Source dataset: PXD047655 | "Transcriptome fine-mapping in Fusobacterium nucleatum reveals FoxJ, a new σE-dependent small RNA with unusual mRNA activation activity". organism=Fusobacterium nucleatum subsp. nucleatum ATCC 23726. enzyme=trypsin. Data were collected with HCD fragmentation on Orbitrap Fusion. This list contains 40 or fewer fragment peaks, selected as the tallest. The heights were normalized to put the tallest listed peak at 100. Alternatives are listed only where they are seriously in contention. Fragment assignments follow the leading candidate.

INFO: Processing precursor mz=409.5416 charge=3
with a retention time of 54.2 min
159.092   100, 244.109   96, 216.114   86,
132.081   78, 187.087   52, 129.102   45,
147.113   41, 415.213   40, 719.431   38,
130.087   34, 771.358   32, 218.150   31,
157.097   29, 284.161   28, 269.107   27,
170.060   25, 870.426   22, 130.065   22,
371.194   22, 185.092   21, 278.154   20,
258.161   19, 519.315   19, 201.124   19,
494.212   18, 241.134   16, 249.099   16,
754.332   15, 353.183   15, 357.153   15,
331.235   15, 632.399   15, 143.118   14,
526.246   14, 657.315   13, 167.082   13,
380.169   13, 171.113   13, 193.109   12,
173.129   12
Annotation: 147.113: y1 +K, 278.154: y2 +M, 415.213: y3 +H, 657.315: y5 +NQ, 771.358: y6 +N, 870.426: y7 +V, 171.113: b2 +LG, 129.102: y1-H2O, 130.087: y1-NH3, 526.246: y4-NH3, 754.332: y6-NH3, 143.118: a2, 357.153: internal NNQ, 380.169: internal NQH, 494.212: internal NNQH, 159.092: immonium W
Peptide candidates:
- LGWVNNQHMK (prob. 99%)
Modified residues: none | Molecular formula: C54H83N17O14S | Calculated monoisotopic mass: 1225.6026 Da | Precursor error: +0.3 ppm | Backbone bonds with an ion: 7 of 9 | Species: Fusobacterium nucleatum